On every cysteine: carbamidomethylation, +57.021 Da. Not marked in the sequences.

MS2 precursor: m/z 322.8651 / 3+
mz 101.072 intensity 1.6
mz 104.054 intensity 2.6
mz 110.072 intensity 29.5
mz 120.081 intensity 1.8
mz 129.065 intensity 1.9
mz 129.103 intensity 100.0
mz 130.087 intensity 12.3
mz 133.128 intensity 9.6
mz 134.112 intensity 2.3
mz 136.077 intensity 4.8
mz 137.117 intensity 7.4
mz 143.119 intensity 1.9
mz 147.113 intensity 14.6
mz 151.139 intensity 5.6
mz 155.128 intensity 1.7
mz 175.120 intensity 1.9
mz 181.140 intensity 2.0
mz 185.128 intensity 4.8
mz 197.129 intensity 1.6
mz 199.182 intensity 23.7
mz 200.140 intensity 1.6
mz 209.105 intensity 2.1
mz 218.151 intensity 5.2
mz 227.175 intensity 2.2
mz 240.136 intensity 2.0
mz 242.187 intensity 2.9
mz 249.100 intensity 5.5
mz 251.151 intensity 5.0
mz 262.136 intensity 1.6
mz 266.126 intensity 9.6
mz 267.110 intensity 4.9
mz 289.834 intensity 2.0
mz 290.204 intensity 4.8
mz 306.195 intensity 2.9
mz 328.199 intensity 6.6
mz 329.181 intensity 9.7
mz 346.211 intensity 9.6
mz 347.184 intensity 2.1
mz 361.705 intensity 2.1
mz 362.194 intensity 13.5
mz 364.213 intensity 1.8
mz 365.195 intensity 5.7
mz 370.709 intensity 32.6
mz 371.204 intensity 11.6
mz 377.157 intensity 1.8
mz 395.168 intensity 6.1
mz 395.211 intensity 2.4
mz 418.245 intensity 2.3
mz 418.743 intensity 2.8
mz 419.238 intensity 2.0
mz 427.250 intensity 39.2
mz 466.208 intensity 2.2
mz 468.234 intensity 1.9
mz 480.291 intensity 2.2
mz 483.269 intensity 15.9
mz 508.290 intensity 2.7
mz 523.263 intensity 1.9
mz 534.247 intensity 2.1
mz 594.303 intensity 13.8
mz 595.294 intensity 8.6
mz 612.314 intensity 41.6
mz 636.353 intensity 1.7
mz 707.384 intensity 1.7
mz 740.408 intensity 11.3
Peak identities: {"147.113": "y1", "218.151": "y2", "346.211": "y3", "483.269": "y4", "612.314": "y5", "740.408": "y6", "370.709": "y6 2+", "427.250": "y7 2+", "227.175": "b2", "129.103": "y1-H2O", "130.087": "y1-NH3", "200.140": "y2-H2O", "328.199": "y3-H2O", "329.181": "y3-NH3", "594.303": "y5-H2O", "595.294": "y5-NH3", "361.705": "y6-H2O 2+", "362.194": "y6-NH3 2+", "418.245": "y7-H2O 2+", "418.743": "y7-NH3 2+", "199.182": "a2", "242.187": "int LK", "249.100": "int EH-H2O", "266.126": "int HQ", "267.110": "int EH", "377.157": "int EHQ-H2O", "395.168": "int EHQ", "466.208": "int EHQA", "508.290": "int LKEH", "523.263": "int KEHQ", "101.072": "imm(Q)", "110.072": "imm(H)"}
Ranked matches:
* LLKEHQAK - confident, 99%
Mods: none; Formula: C43H75N13O12; Calculated monoisotopic mass: 965.5658 Da; Mass error: +7.9 ppm; Cleavages seen: 7 of 7; Species: Homo sapiens; Neutral mass: 965.573 Da; Order not shown by the fragments: none

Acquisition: Sample from Homo sapiens. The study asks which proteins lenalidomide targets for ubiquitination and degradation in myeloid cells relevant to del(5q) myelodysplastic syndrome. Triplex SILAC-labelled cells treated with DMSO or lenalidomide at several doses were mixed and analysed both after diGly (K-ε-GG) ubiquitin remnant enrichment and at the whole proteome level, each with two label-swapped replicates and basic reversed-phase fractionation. The protease here was trypsin. The peptide ions were fragmented by HCD.